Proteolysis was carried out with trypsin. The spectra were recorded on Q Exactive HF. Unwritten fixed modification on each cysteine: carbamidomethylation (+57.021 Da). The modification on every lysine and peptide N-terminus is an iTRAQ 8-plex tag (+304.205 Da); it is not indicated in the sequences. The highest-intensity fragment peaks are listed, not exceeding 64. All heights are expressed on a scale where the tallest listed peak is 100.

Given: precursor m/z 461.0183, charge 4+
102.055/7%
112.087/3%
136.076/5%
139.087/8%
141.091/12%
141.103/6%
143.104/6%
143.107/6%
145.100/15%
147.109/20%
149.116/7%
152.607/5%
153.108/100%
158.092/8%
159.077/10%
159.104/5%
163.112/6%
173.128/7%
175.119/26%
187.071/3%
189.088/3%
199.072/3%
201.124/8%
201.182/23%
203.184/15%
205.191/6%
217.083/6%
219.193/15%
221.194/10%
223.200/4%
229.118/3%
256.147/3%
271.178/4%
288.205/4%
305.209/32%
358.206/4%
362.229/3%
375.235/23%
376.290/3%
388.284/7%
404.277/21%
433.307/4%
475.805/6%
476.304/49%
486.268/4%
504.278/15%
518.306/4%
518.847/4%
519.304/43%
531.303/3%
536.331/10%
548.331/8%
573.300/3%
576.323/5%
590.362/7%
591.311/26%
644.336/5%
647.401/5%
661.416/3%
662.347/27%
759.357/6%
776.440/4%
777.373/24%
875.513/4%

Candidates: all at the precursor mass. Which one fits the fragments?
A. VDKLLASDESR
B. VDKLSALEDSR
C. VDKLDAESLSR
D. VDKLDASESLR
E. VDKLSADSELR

VDKLDASESLR, choice D.

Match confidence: near certain
Peak labels:
175.119: y1
288.205: y2
375.235: y3
504.278: y4
591.311: y5
662.347: y6
777.373: y7
404.277: b1
519.304: b2
476.304: b3^2+
590.362: b5^2+
158.092: y1-NH3
271.178: y2-NH3
358.206: y3-NH3
486.268: y4-H2O
573.300: y5-H2O
644.336: y6-H2O
759.357: y7-H2O
376.290: a1
159.077: int AS
173.128: int SL-CO
187.071: int DA
189.088: int SE-CO
199.072: int SE-H2O
201.124: int SL
217.083: int SE
229.118: int LD
548.331: int DK
661.416: int DKL
776.440: int DKLD
102.055: Imm-E
112.087: Imm-R-NH3